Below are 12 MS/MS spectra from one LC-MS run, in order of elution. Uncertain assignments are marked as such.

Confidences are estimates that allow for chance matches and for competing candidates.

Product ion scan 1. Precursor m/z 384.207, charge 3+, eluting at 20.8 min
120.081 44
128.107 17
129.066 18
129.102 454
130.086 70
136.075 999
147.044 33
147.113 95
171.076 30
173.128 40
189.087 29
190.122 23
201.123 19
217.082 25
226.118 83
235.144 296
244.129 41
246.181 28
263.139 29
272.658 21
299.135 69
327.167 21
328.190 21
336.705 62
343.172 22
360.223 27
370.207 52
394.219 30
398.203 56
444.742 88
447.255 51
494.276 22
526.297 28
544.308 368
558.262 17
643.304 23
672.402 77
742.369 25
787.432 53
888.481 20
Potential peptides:
  YVTDKPSNVK (99%)
Peak identities: 147.113 = y1, 246.181 = y2, 360.223 = y3, 447.255 = y4, 544.308 = y5, 272.658 = y5++, 672.402 = y6, 336.705 = y6++, 787.432 = y7, 394.219 = y7++, 888.481 = y8, 444.742 = y8++, 494.276 = y9++, 263.139 = b2, 129.102 = y1-H2O, 130.086 = y1-NH3, 526.297 = y5-H2O, 328.190 = y6-NH3++, 235.144 = a2, 173.128 = int. VT-CO, 189.087 = int. TD-CO, 201.123 = int. VT, 217.082 = int. TD, 244.129 = int. DK, 299.135 = int. PSN, 398.203 = int. PSNV, 136.075 = immonium Y

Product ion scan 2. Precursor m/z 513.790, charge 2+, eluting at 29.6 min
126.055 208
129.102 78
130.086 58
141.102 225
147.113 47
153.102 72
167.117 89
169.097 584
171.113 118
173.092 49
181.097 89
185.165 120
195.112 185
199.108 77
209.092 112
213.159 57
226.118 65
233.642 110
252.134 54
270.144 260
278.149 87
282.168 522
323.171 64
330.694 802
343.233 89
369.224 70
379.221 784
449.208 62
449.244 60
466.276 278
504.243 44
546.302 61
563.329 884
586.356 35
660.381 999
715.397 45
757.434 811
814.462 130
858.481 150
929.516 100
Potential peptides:
  PATPPPPPPR (99%)
Peak identities: 369.224 = y3, 466.276 = y4, 563.329 = y5, 282.168 = y5++, 660.381 = y6, 330.694 = y6++, 757.434 = y7, 379.221 = y7++, 858.481 = y8, 929.516 = y9, 169.097 = b2, 270.144 = b3, 546.302 = y5-NH3, 252.134 = b3-H2O, 141.102 = a2, 167.117 = int. PP-CO, 171.113 = int. TP-CO, 173.092 = int. AT, 181.097 = int. TP-H2O, 195.112 = int. PP, 199.108 = int. TP

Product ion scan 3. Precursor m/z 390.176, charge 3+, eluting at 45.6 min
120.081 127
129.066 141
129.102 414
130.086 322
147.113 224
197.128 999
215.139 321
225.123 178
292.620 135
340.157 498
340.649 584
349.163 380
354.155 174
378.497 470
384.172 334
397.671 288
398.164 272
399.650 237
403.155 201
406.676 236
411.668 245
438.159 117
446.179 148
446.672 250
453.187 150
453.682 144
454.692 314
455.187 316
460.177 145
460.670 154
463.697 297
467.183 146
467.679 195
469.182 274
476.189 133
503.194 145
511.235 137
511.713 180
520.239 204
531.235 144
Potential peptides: unidentified

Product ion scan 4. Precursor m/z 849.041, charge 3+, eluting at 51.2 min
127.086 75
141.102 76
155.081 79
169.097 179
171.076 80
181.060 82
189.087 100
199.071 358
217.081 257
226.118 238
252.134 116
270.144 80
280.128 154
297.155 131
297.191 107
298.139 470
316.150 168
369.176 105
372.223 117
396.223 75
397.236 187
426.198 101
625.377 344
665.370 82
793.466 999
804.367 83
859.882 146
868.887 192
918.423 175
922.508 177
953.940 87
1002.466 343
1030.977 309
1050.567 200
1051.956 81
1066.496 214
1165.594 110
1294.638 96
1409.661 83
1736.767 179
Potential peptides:
  ESVAGPAVES[Phospho]EDEDQEPAPRPQK (98%)
Peak identities: 372.223 = y3, 625.377 = y5, 793.466 = y7, 397.236 = y7++, 922.508 = y8, 1050.567 = y9, 1165.594 = y10, 1294.638 = y11, 1409.661 = y12, 217.081 = b2, 316.150 = b3, 804.367 = y14-H3PO4++, 1736.767 = y15-H3PO4, 868.887 = y15-H3PO4++, 918.423 = y16-H3PO4++, 953.940 = y17-H3PO4++, 1002.466 = y18-H3PO4++, 1030.977 = y19-H3PO4++, 1066.496 = y20-H3PO4++, 199.071 = b2-H2O, 298.139 = b3-H2O, 369.176 = b4-H2O, 426.198 = b5-H2O, 189.087 = a2, 127.086 = int. GP-CO, 141.102 = int. PA-CO, 155.081 = int. GP, 169.097 = int. PA, 226.118 = int. PQ, 297.155 = int. AGPA

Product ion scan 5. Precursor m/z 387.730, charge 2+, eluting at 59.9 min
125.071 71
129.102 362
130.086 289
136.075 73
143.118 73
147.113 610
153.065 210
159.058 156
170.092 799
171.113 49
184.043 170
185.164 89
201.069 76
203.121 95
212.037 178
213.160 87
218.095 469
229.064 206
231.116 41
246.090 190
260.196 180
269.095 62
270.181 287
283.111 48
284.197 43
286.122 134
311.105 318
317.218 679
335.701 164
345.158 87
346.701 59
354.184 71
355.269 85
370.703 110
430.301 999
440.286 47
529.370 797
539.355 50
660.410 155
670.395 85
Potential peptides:
  NMVLGLK (99%)
Peak identities: 147.113 = y1, 260.196 = y2, 317.218 = y3, 430.301 = y4, 529.370 = y5, 660.410 = y6, 246.090 = b2, 345.158 = b3, 129.102 = y1-H2O, 130.086 = y1-NH3, 229.064 = b2-NH3, 218.095 = a2, 143.118 = int. LG-CO, 171.113 = int. LG, 185.164 = int. VL-CO, 203.121 = int. MV-CO, 213.160 = int. VL, 231.116 = int. MV, 270.181 = int. VLG, 284.197 = int. LGL

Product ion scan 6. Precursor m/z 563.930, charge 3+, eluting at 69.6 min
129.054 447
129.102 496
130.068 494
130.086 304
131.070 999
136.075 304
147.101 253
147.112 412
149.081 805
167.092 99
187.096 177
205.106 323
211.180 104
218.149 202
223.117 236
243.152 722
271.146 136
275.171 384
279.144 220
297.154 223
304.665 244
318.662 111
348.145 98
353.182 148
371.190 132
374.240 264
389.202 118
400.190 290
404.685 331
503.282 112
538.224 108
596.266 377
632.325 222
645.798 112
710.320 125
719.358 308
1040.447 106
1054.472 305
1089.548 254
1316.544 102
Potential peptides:
  [Delta:H(2)C(2)]-LMEVHGDYSEEVGAK (85%)
Peak identities: 147.112 = y1, 218.149 = y2, 275.171 = y3, 374.240 = y4, 503.282 = y5, 632.325 = y6, 719.358 = y7, 1054.472 = y10, 596.266 = y11++, 645.798 = y12++, 710.320 = y13++, 271.146 = b2, 400.190 = b3, 318.662 = b5++, 404.685 = b7++, 1316.544 = b11, 129.102 = y1-H2O, 130.086 = y1-NH3, 1040.447 = b9-H2O, 243.152 = a2, 136.075 = immonium Y

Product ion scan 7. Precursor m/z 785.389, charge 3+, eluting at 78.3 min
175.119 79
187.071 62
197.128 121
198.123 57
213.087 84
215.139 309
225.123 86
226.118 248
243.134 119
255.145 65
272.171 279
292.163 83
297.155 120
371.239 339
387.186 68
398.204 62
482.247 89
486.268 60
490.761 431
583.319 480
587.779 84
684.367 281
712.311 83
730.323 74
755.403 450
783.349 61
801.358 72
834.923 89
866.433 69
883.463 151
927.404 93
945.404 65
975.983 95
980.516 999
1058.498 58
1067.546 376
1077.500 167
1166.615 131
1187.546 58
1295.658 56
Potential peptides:
  EIETGEAASGLEVSPQATPDVPR picked at isotope +1 (99%)
Peak identities: 175.119 = y1, 272.171 = y2, 371.239 = y3, 486.268 = y4, 583.319 = y5, 292.163 = y5++, 684.367 = y6, 755.403 = y7, 883.463 = y8, 980.516 = y9, 490.761 = y9++, 1067.546 = y10, 1166.615 = y11, 1295.658 = y12, 243.134 = b2, 730.323 = b7, 801.358 = b8, 1058.498 = b11, 1187.546 = b12, 255.145 = y2-NH3, 866.433 = y8-NH3, 482.247 = y9-NH3++, 225.123 = b2-H2O, 712.311 = b7-H2O, 783.349 = b8-H2O, 927.404 = b10-H2O, 215.139 = a2, 187.071 = int. GE, 197.128 = int. VP, 198.123 = int. PQ-CO, 213.087 = int. PD, 226.118 = int. PQ, 297.155 = int. PQA, 387.186 = int. SGLE, 398.204 = int. PQAT

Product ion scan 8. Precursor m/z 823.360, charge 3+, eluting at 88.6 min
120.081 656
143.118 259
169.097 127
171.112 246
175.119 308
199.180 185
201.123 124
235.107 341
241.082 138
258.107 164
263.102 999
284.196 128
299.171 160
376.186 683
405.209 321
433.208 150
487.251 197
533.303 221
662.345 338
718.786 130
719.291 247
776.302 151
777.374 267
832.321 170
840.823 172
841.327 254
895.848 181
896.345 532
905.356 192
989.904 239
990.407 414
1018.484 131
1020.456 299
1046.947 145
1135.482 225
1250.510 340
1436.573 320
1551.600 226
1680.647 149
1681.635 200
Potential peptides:
  FDLLGLQEDGEDDNEDEKTER picked at isotope +1 (60%)
  FDLLGLQ[Deamidated]EDGEDDNEDEKTER (35%)
A deamidated peptide is hard to tell from a heavier isotope of the unmodified one.
Peak identities (best match): 175.119 = y1, 405.209 = y3, 533.303 = y4, 662.345 = y5, 777.374 = y6, 1020.456 = y8, 1135.482 = y9, 1250.510 = y10, 1436.573 = y12, 718.786 = y12++, 1551.600 = y13, 776.302 = y13++, 1680.647 = y14, 840.823 = y14++, 989.904 = y17++, 263.102 = b2, 376.186 = b3, 895.848 = y15-H2O++, 896.345 = y15-NH3++, 235.107 = a2, 143.118 = int. LG-CO, 171.112 = int. LG, 258.107 = int. QE, 284.196 = int. LLG, 299.171 = int. GLQ, 120.081 = immonium F, 719.291 = y12++ M+1, 841.327 = y14++ M+1, 990.407 = y17++ M+1

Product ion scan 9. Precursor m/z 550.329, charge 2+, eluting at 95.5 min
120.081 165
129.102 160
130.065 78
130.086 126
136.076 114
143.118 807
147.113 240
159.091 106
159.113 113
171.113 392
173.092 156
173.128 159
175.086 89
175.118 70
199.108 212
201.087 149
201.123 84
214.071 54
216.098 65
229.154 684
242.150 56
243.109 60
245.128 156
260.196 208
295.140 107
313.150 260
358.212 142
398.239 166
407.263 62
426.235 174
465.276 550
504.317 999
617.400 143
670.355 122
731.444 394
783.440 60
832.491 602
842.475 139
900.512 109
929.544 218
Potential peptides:
  GLPTNIPFLK (99%)
Peak identities: 147.113 = y1, 260.196 = y2, 407.263 = y3, 504.317 = y4, 617.400 = y5, 731.444 = y6, 832.491 = y7, 929.544 = y8, 465.276 = y8++, 171.113 = b2, 129.102 = y1-H2O, 130.086 = y1-NH3, 143.118 = a2, 199.108 = int. PT, 216.098 = int. TN, 245.128 = int. PF, 295.140 = int. PTN-H2O, 313.150 = int. PTN, 358.212 = int. IPF, 426.235 = int. LPTN, 670.355 = int. PTNIPF, 120.081 = immonium F

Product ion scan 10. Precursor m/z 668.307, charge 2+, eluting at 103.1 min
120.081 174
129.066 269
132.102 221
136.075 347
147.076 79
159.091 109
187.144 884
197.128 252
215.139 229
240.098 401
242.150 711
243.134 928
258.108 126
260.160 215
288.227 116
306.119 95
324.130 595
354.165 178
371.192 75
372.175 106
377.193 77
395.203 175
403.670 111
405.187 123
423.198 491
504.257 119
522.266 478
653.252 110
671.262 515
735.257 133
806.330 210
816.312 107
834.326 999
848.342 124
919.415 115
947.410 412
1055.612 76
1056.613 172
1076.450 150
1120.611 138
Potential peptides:
  EGHVVC[Methylthio]YLEQL (99%)
Peak identities: 132.102 = y1, 260.160 = y2, 324.130 = b3, 423.198 = b4, 522.266 = b5, 671.262 = b6, 834.326 = b7, 947.410 = b8, 1076.450 = b9, 242.150 = y2-H2O, 243.134 = y2-NH3, 371.192 = y3-H2O, 372.175 = y3-NH3, 306.119 = b3-H2O, 405.187 = b4-H2O, 504.257 = b5-H2O, 653.252 = b6-H2O, 816.312 = b7-H2O, 395.203 = a4, 806.330 = a7, 919.415 = a8, 240.098 = int. EQ-H2O, 258.108 = int. EQ, 136.075 = immonium Y

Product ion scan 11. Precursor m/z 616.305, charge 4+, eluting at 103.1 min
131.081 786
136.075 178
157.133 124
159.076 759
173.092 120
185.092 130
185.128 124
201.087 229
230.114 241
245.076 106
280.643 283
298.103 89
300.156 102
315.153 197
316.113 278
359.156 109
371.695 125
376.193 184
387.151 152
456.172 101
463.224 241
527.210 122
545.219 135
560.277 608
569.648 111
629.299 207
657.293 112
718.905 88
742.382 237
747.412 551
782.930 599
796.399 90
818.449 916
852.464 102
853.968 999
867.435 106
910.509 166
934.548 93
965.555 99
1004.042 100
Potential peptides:
  SAAEDALAAAGIRPSQILS[Phospho]PSGSGR (99%)
Peak identities: 376.193 = y4, 463.224 = y5, 560.277 = y6, 280.643 = y6++, 796.399 = y15++, 867.435 = y17++, 159.076 = b2, 230.114 = b3, 359.156 = b4, 545.219 = b6, 629.299 = y7-H3PO4, 315.153 = y7-H3PO4++, 742.382 = y8-H3PO4, 371.695 = y8-H3PO4++, 718.905 = y14-H3PO4++, 747.412 = y15-H3PO4++, 782.930 = y16-H3PO4++, 818.449 = y17-H3PO4++, 853.968 = y18-H3PO4++, 910.509 = y19-H3PO4++, 456.172 = b5-H2O, 527.210 = b6-H2O, 131.081 = a2, 157.133 = int. AL-CO, 173.092 = int. AE-CO, 185.092 = int. PS, 185.128 = int. AL, 201.087 = int. AE, 245.076 = int. ED, 298.103 = int. AED-H2O, 300.156 = int. DAL, 316.113 = int. AED, 387.151 = int. AAED

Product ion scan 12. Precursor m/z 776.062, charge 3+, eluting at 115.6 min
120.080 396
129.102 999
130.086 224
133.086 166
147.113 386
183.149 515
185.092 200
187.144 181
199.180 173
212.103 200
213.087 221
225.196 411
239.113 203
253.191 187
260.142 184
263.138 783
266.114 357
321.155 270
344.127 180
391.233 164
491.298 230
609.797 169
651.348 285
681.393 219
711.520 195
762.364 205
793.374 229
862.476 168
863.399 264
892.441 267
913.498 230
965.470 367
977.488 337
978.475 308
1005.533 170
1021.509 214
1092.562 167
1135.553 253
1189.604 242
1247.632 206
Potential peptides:
  EHLSALADQLGPSLVDMELSAK picked at isotope +2 (90%)
Peak identities: 147.113 = y1, 793.374 = y7, 892.441 = y8, 1005.533 = y9, 1092.562 = y10, 1189.604 = y11, 651.348 = b6, 965.470 = b9, 1135.553 = b11, 129.102 = y1-H2O, 130.086 = y1-NH3, 239.113 = a2

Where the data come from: This one is from Marchantia polymorpha. For digestion, trypsin was used. Fragmentation: HCD; instrument: Orbitrap Exploris 480.